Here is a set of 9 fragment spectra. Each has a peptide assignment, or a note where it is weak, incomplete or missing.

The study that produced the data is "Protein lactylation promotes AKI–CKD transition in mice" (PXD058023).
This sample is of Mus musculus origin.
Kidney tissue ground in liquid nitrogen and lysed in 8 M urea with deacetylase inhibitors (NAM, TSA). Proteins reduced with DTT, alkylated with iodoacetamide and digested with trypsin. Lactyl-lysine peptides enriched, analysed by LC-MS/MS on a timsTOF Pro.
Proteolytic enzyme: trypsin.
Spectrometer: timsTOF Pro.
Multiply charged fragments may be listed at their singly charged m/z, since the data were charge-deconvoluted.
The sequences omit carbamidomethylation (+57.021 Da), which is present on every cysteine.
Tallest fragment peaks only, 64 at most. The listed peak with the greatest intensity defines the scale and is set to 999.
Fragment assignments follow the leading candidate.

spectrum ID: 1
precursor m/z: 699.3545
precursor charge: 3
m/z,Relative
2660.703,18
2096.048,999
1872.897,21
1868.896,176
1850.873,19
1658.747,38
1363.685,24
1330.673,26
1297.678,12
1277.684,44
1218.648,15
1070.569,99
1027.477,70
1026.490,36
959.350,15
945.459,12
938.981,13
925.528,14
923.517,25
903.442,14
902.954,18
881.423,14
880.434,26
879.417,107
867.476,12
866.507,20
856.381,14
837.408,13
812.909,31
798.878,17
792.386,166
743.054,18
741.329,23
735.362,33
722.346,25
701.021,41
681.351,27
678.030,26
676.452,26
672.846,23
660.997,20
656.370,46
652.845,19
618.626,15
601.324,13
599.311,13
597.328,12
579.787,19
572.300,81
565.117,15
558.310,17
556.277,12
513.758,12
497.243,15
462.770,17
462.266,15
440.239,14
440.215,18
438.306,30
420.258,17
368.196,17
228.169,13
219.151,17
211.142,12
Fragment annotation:
211.142,b2-NH3
228.169,b2
438.306,b4
440.215,y8++
462.266,b8++
572.300,y5
652.845,b11++
656.370,b5
672.846,b12-NH3++
681.351,b12++
735.362,y6
792.386,y7
866.507,b7
879.417,y8
923.517,b8
1026.490,y9
1070.569,b9
1658.747,y14
1850.873,y16-H2O
1868.896,y16
2096.048,precursor
What it could be: {"VKPIW[+31.9898]PIGM[+15.9949]FSGYVDNPK": 0.90}

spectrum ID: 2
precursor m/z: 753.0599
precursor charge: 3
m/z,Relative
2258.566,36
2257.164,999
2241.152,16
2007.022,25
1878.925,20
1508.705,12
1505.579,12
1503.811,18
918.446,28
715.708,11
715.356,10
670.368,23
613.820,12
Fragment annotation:
613.820,b9++
670.368,b10++
918.446,y7
1878.925,y14
2007.022,y15
2257.164,precursor
What it could be: {"LHKEEEVK[+86.0368]FLYNEHTVR": 0.35}

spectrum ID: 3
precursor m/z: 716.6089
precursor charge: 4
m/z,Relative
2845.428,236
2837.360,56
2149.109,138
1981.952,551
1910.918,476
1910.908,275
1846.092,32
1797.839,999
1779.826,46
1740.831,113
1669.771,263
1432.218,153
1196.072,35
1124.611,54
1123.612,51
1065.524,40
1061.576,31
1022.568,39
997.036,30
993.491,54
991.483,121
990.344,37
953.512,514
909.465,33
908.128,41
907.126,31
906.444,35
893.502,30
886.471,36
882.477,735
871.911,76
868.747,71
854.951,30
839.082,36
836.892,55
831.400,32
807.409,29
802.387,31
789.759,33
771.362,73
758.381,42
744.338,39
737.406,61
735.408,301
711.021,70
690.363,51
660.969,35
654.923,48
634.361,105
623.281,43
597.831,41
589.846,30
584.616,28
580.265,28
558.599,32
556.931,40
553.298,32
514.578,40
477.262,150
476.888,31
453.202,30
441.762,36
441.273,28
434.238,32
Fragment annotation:
477.262,y7++
597.831,y10++
634.361,y4
735.408,y5
868.747,b22+++
882.477,y6
906.444,b23+++
909.465,y23+++
953.512,y7
991.483,b18++
1123.612,y9
1124.611,y9 iso1
1432.218,precursor++
1669.771,b14
1740.831,b15
1779.826,b16-H2O
1797.839,b16
1910.918,b17
1981.952,b18
What it could be: {"HWHADLRPDDSPLEAGLAFTCK[+86.0368]LK": 0.30, "HWHADLRPDDSPLEAGLAFTCKLK[+86.0368]": 0.10}
Same sequence; the site is what is uncertain.

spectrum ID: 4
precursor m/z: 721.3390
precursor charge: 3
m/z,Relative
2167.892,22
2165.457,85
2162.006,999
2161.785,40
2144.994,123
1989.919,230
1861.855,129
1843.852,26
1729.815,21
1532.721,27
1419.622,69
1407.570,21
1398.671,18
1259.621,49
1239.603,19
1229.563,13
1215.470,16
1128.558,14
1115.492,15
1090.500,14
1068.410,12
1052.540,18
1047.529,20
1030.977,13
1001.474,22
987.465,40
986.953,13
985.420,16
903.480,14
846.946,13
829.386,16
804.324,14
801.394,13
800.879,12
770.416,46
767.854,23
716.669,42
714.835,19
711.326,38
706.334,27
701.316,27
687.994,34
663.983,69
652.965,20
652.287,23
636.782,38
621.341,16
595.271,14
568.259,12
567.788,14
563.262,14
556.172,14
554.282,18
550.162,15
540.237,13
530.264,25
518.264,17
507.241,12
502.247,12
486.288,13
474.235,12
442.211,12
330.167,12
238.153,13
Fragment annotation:
507.241,y9-NH3++
636.782,y11-H2O++
701.316,y12-H2O++
770.416,y7
986.953,y16-NH3++
1001.474,b8
1030.977,y17++
1115.492,b9-NH3
1419.622,y12
1532.721,y13
1729.815,y14-NH3
1843.852,y15-H2O
1861.855,y15
1989.919,y16
2162.006,precursor
What it could be: {"TAQDK[+86.0368]IEEMEMTNSHLAK": 0.35}

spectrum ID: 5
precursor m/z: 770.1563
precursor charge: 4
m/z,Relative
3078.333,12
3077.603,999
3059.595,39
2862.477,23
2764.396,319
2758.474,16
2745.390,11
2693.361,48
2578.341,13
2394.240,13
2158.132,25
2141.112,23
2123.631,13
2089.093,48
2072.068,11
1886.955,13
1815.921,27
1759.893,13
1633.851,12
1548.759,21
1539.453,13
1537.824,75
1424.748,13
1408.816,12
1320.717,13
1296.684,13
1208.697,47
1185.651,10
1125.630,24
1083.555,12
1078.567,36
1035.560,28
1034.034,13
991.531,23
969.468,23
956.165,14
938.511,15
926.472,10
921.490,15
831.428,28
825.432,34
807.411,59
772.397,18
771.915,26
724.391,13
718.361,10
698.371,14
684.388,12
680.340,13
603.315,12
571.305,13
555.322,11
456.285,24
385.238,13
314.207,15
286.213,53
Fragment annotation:
286.213,a2
314.207,b2
571.305,b5
603.315,b12++
684.388,b6
807.411,y7
831.428,b16++
991.531,y9
1034.034,y20++
1078.567,y10
1548.759,b15
1759.893,y17
1815.921,b18
1886.955,b19
2158.132,b22
2394.240,y24
2578.341,y26
2693.361,y27
2764.396,y28
3077.603,precursor
What it could be: {"K[+86.0368]VADALANAAGHLDDLPGALSALSDLHAHK": 0.85}

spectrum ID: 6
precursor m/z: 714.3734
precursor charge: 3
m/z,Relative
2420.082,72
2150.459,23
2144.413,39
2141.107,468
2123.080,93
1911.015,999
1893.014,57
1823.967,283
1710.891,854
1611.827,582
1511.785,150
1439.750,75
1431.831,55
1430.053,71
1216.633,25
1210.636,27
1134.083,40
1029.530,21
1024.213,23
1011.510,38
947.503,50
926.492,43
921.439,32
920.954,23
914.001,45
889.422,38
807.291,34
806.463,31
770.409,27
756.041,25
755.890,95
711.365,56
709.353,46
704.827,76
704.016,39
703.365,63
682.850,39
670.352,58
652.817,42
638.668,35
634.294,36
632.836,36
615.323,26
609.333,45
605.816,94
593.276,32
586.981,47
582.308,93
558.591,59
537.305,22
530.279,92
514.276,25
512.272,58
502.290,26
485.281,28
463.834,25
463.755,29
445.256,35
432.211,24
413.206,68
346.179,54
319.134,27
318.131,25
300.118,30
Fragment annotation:
300.118,b3-H2O
318.131,b3
346.179,y3
413.206,b4-H2O
445.256,y4
502.290,a5
512.272,b5-H2O
530.279,b5
582.308,y5
605.816,y9++
711.365,y6
755.890,y12++
947.503,y16-NH3++
1011.510,y17-H2O++
1210.636,y9
1216.633,b11
1439.750,y11
1611.827,y13
1710.891,y14
1823.967,y15
1893.014,y16-H2O
1911.015,y16
2141.107,precursor
What it could be: {"TESIVTATQWVK[+86.0368]EHVGNR": 0.85}

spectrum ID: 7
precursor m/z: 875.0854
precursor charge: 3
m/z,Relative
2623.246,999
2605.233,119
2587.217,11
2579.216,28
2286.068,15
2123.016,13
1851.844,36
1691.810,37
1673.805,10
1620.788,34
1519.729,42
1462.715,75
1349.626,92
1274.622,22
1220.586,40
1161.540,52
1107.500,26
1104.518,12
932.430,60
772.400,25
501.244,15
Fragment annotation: no ion series assigned
What it could be: unidentified

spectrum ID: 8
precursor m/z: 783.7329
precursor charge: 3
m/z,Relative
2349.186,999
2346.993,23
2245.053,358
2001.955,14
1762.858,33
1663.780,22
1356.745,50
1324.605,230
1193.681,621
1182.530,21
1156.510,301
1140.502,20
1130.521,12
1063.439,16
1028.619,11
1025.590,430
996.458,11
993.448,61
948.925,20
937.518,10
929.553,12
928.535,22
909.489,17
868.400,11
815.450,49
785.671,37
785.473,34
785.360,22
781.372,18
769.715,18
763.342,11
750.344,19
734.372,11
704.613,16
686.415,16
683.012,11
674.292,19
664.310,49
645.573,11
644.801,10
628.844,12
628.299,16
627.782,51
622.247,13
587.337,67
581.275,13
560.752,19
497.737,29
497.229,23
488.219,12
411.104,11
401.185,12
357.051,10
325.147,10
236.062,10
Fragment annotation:
488.219,b9-H2O++
497.229,b9++
587.337,y4
674.292,b6
686.415,y5
815.450,y6
928.535,y7
993.448,b9
1025.590,y8
1156.510,b10
1193.681,y10
1324.605,b12
1356.745,y11
1663.780,b15
1762.858,b16
2349.186,precursor
What it could be: {"SNCKPSTFAYPAPLEVPK[+86.0368]EK": 0.40}

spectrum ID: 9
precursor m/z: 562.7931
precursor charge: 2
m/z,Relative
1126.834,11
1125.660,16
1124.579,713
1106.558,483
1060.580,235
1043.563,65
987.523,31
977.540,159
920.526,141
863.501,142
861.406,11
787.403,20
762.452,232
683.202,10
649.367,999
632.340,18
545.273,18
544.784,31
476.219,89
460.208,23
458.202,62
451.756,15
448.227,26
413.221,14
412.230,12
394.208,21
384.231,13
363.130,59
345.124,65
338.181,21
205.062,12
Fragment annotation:
205.062,b2
338.181,y2
345.124,b4-H2O
363.130,b4
394.208,b7++
448.227,a5
451.756,y7-H2O++
458.202,b5-H2O
476.219,b5
632.340,y4-NH3
649.367,y4
762.452,y5
787.403,b7
863.501,y6
920.526,y7
977.540,y8
1124.579,precursor
What it could be: {"M[+15.9949]GGTLPK[+86.0368]YR": 0.90}